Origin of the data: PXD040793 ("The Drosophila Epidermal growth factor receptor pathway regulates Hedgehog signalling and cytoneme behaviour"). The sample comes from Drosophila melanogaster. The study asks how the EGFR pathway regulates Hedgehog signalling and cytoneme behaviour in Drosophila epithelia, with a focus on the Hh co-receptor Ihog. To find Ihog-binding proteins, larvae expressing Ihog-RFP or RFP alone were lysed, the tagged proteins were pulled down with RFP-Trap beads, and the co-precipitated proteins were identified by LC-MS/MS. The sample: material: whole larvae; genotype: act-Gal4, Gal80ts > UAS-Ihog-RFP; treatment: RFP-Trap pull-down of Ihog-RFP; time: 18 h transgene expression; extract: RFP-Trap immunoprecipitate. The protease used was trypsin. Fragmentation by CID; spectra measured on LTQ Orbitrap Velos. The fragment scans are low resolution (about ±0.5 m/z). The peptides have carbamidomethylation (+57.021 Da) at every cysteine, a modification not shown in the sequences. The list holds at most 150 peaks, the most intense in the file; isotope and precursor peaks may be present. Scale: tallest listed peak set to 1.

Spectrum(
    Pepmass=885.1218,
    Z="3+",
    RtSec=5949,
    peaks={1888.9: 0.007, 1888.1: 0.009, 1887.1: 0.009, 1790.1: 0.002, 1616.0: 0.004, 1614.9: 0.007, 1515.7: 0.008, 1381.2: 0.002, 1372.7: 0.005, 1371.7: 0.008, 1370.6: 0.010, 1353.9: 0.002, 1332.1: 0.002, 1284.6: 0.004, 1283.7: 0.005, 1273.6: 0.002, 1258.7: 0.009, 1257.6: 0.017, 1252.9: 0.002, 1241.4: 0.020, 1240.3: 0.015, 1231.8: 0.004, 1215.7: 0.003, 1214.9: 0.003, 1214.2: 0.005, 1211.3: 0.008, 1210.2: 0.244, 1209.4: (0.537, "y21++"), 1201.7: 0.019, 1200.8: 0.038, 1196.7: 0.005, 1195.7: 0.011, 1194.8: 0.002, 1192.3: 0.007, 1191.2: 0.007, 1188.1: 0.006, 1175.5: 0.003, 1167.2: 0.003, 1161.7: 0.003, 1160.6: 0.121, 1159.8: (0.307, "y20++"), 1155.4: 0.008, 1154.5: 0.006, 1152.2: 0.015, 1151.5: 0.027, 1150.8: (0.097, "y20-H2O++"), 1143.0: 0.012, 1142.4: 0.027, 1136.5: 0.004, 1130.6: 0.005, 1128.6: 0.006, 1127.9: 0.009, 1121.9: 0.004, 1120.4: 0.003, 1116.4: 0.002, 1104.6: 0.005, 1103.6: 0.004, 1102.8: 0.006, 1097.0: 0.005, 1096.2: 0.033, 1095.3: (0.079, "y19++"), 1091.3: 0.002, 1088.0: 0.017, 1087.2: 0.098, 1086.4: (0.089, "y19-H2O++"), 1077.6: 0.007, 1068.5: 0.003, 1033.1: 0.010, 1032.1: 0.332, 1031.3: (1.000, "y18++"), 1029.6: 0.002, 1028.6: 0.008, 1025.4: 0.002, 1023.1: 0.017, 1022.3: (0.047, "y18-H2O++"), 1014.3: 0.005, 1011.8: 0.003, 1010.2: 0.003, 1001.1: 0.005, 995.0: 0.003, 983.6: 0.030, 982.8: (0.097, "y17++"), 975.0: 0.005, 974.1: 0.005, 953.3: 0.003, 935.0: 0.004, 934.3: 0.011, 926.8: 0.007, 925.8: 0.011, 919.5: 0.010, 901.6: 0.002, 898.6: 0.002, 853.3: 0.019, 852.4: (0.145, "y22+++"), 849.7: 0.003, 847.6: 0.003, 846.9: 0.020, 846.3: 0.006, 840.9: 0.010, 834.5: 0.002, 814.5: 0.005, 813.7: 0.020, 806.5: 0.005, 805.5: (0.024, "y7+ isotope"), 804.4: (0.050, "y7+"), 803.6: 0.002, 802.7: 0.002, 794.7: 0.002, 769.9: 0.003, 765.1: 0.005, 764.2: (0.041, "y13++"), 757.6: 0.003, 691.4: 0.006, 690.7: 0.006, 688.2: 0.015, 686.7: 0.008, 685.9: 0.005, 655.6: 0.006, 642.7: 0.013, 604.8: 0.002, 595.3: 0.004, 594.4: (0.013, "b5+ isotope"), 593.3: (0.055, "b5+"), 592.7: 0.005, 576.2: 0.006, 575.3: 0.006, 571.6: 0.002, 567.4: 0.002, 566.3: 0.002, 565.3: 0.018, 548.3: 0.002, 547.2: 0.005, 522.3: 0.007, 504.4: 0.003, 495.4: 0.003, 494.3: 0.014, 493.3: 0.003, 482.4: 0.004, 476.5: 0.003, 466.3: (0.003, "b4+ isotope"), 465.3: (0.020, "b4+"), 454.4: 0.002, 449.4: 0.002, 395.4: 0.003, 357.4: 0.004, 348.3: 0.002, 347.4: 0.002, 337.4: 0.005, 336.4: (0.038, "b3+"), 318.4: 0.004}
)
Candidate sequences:
1. VHVEQPPQIVRPPWADLTNEGDR | almost certain, 99%
Monoisotopic mass: 2652.3408 Da
Intensity explained: 61%
Cleavages seen: 8 of 22
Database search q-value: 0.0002
Protein: Interference hedgehog (ihog, Q9VM64)
Neutral mass: 2652.344 Da
Order not shown by the fragments: P7-V10, R11-D16, L17-R23